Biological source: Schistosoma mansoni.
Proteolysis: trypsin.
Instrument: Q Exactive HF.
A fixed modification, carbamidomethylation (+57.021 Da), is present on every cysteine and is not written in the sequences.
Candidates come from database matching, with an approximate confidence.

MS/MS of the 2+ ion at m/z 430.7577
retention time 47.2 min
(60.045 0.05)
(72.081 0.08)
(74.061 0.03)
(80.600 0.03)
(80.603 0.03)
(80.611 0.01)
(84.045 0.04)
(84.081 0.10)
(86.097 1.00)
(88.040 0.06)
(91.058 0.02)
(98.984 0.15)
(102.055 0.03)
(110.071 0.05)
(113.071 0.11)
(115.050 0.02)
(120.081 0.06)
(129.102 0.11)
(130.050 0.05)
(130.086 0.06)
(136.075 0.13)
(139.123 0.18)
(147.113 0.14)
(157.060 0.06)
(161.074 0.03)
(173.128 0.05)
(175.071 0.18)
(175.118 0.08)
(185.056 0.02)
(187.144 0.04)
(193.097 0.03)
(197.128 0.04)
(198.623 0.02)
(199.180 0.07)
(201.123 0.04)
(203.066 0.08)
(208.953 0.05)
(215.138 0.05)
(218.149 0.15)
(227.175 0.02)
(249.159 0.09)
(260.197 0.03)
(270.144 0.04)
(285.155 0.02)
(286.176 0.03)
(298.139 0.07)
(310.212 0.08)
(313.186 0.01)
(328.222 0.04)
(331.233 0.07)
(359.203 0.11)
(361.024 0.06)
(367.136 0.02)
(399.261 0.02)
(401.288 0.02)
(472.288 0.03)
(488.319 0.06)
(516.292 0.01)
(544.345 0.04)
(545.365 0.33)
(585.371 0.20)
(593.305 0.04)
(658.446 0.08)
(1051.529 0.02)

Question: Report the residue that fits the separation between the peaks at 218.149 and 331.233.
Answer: Spacing 113.084 -> leucine or isoleucine (L/I), residue mass 113.084.

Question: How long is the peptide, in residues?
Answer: The peptide has 8 residues.

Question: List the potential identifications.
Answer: DSLITLAK (firm)

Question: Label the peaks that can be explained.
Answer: 60.045 (immonium S), 74.061 (immonium T), 84.081 (immonium K-NH3), 86.097 (immonium L/I), 88.040 (a1+), 129.102 (y1-H2O+), 130.086 (y1-NH3+), 147.113 (y1+), 175.071 (a2+), 185.056 (b2-H2O+), 187.144 (internal-IT-CO), 197.128 (internal-IT-H2O), 201.123 (y2-NH3+), 203.066 (b2+), 215.138 (internal-IT), 218.149 (y2+), 286.176 (internal-TLA), 298.139 (b3-H2O+), 310.212 (internal-LIT-H2O), 328.222 (internal-LIT), 331.233 (y3+), 399.261 (internal-ITLA), 545.365 (y5+), 658.446 (y6+)
Looks chimeric with: LLHNDILLPSR (3+, m/z 430.92): 175.118 (y1+), 227.175 (b2+), 359.203 (y3+), 472.288 (y4+), 585.371 (y5+), 593.305 (b5+)